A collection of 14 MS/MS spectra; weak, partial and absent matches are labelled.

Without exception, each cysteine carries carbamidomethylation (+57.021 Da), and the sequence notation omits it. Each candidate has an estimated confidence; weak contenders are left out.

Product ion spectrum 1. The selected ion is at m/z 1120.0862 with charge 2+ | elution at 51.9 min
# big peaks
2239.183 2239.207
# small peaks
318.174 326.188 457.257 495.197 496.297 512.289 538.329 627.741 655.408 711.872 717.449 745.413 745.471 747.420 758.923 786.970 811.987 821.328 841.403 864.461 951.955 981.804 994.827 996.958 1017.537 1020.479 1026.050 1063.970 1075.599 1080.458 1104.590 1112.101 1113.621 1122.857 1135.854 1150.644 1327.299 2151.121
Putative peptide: KTDTVSLCGPVIDEIVVSHVA (tentative)
Explained peaks: y3 +HVA = 326.19, y5 +VS = 512.29, b7 = 745.41, b16 2+ = 864.46

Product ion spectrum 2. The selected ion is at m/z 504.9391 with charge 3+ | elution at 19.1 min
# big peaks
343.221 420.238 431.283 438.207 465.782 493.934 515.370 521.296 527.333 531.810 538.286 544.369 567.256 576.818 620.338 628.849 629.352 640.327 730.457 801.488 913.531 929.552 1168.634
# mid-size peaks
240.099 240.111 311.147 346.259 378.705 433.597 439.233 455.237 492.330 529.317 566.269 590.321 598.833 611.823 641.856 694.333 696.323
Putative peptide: QQAQQQAWLQKR (tentative)
Explained peaks: y6 = 801.49, y10 2+ = 628.85, y4-NH3 = 527.33, y9-NH3 = 1168.63, y10-NH3 2+ = 620.34, b2-NH3 = 240.10, b4-H2O = 438.21, b5-H2O = 566.27, b5-NH3 = 567.26, b6-H2O = 694.33, y10 2+ isotope = 629.35

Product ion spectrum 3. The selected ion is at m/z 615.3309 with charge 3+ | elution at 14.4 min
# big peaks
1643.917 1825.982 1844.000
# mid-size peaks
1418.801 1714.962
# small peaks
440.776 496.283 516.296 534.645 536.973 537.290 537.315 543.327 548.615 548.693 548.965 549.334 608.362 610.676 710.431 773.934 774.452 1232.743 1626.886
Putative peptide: EAPQGEKPEPVRTHLR (good)
Elemental formula: C79H130N26O25
Theoretical neutral mass: 1842.9700 Da
Precursor mass error: +0.4 ppm
Explained peaks: y10 = 1232.74, y12 +GE = 1418.80, y13 2+ +Q = 773.93, y13 3+ = 516.30, y14 +P = 1643.92, y15 +A = 1714.96, y10-NH3 2+ = 608.36, y14-NH3 = 1626.89, precursor = 1844.00

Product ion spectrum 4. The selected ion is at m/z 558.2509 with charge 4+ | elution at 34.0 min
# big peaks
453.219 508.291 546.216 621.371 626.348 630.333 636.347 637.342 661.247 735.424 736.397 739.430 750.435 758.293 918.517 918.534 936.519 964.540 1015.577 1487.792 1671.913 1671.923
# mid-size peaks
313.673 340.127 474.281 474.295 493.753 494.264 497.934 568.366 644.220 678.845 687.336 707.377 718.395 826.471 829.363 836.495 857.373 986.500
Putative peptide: DCRNDPVCNICSISGHVAR (good)
Elemental formula: C87H144N32O31S3
Theoretical neutral mass: 2228.9837 Da
Precursor mass error: -4.1 ppm
Explained peaks: y6 = 626.35, y6 2+ = 313.67, y7 +I = 739.43, y8 +S = 826.47, y9 +C = 986.50, y9 2+ = 493.75, y12 2+ +CNI = 687.34, b4 = 546.22, b5 +D = 661.25, b6 +P = 758.29, b7 +V = 857.37, b5-NH3 = 644.22

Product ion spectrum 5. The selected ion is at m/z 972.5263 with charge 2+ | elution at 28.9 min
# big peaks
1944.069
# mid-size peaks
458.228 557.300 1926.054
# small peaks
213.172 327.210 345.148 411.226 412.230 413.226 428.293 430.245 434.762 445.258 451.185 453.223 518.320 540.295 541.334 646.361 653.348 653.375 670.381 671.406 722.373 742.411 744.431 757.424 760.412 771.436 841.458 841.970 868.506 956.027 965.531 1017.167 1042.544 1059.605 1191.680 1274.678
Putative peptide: ETNLVISKAEVNQGNTVK (tentative)
Explained peaks: y6 = 646.36, y12 = 1274.68, b4 = 458.23, b5 +V = 557.30, b6 +I = 670.38, y8-H2O = 841.46

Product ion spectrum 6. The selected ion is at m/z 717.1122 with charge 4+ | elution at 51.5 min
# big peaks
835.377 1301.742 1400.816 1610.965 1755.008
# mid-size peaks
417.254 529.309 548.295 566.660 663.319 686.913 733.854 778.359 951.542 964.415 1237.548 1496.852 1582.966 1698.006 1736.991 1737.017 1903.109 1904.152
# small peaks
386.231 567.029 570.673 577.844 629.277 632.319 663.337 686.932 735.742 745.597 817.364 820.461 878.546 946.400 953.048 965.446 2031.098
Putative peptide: not identified

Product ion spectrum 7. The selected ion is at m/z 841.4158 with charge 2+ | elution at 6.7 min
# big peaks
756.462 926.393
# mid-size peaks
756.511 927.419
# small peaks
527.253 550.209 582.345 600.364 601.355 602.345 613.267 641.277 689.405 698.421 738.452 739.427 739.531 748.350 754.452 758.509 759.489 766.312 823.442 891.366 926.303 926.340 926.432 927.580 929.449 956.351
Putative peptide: none found

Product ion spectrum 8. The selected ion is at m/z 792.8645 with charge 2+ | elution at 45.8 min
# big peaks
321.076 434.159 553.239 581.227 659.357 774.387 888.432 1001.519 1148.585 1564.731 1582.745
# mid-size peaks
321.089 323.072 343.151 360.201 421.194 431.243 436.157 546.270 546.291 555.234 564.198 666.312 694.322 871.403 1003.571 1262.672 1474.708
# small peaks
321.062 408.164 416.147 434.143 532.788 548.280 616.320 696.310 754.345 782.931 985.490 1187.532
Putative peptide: unidentified

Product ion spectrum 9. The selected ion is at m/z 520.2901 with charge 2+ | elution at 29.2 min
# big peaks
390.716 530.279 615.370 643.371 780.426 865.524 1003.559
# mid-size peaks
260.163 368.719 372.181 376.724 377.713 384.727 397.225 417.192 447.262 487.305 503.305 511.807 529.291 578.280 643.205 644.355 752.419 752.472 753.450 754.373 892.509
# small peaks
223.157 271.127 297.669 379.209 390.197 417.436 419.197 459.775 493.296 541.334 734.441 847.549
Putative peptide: no peptide assigned

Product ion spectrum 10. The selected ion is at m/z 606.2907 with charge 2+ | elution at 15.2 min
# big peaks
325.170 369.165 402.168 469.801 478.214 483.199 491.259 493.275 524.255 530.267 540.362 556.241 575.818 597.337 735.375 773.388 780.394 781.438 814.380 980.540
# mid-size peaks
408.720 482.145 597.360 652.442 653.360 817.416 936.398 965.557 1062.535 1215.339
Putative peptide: none found

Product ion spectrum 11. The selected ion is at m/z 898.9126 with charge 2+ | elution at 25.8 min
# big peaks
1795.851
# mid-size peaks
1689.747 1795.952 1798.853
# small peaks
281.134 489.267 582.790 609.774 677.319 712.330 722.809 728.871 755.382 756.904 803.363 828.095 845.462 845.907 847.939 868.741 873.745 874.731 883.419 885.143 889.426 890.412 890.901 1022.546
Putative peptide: unknown

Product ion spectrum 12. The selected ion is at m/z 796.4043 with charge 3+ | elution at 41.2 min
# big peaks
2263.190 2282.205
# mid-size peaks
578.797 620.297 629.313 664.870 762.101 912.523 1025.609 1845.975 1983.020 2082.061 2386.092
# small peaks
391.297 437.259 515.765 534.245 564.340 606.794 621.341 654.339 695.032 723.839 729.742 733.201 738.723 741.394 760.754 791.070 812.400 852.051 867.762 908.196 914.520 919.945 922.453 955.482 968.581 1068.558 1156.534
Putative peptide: unassigned

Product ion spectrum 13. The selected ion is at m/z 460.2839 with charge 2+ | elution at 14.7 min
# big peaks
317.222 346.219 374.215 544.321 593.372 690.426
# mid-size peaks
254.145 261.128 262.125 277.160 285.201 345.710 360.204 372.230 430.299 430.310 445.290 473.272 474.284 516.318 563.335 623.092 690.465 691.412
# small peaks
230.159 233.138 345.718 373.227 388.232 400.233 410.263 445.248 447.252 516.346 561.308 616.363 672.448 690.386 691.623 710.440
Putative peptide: TKPYLVAK (fair)
Explained peaks: y3 +VAK = 317.22, y4 +L = 430.31, y5 +Y = 593.37, y6 +P = 690.43, y6 2+ = 345.72, internal PYLVA = 544.32

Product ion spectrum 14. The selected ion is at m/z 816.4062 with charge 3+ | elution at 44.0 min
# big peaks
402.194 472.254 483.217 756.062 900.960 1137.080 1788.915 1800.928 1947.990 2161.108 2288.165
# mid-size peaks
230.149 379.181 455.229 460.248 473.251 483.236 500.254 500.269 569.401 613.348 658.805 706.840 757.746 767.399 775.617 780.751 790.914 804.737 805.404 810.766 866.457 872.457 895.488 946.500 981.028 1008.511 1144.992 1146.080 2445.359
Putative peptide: none found

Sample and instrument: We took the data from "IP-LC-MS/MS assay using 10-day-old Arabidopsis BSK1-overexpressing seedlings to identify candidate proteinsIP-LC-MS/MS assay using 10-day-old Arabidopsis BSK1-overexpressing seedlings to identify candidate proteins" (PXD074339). Sample origin: Arabidopsis thaliana. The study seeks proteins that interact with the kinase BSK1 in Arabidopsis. The sample: material: seedlings; time: 10 days; extract: anti-GFP immunoprecipitation. The proteins underwent trypsin digestion. The instrument in this experiment was timsTOF Pro; ions were fragmented by CID.